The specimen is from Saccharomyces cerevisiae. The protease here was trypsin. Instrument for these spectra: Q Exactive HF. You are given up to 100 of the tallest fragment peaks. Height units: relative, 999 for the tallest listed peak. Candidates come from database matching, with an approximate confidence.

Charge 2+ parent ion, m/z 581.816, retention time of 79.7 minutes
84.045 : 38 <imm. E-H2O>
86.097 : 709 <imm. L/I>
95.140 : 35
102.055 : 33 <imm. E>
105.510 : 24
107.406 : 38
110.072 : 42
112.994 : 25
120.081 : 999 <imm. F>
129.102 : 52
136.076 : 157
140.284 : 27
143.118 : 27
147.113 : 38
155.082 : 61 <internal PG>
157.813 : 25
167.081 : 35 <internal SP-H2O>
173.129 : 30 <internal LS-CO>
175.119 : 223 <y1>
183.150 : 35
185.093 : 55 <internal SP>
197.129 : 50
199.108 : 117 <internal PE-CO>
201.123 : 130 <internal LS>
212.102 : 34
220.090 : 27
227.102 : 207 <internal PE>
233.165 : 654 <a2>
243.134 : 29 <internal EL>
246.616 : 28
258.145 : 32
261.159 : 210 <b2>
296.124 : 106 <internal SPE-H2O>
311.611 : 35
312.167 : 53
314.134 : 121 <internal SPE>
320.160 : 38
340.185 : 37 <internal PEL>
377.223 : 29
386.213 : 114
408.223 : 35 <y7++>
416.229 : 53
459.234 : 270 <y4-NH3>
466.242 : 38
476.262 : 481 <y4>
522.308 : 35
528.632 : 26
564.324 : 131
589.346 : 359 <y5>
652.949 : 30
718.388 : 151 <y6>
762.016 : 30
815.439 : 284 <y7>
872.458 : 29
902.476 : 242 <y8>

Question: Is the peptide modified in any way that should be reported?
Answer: No, nothing to report.

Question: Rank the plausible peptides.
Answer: FLSPELPGFR [confident]

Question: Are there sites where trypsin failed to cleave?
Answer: There are none.

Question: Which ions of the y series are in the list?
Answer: y1, y4, y5, y6, y7 and y8.

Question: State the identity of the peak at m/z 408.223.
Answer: The signal at m/z 408.223 is annotated y7++: the last 7 residues (PELPGFR), charge 2+.

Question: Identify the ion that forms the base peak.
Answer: It is imm. F at m/z 120.081: the immonium ion of phenylalanine.